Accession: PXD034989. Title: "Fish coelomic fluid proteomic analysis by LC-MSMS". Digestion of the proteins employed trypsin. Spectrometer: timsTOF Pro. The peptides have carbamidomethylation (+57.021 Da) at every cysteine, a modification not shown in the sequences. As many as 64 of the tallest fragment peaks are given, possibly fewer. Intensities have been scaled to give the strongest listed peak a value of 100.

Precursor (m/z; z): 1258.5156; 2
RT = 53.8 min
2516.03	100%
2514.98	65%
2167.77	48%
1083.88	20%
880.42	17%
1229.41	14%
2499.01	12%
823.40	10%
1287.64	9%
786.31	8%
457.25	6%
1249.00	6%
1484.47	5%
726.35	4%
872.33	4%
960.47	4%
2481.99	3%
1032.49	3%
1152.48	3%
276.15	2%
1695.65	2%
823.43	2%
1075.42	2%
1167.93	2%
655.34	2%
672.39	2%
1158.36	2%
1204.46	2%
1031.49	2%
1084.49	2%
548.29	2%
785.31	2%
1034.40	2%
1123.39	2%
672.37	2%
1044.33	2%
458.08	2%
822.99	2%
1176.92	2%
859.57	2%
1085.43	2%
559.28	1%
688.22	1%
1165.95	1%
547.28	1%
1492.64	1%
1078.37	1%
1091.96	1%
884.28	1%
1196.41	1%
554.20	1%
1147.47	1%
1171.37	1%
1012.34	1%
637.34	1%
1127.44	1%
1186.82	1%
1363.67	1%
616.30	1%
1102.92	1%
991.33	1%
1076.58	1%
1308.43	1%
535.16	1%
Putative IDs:
1. DVCCSFDCNAPGGPVGPPGDPGQR (0.90)
Modified residues: only the fixed ones; Bonds covered: 9 of 23; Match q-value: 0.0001; Protein: Collagen alpha-1(VI) chain (LOC113110822, A0A6P6QF81); Observed mass: 2515.017 Da; Stretches of unproven order: D1-C4, S5-D7, P11-V15, P18-D20, P21-R24
Fragment assignments: 457.25 y4 | 535.16 b4 | 726.35 y7 | 823.40 y8 | 880.42 y9 | 884.28 b7 | 1044.33 b8 | 1158.36 b9 | 1229.41 b10 | 1287.64 y14 | 1308.43 b11-H2O | 2516.03 prec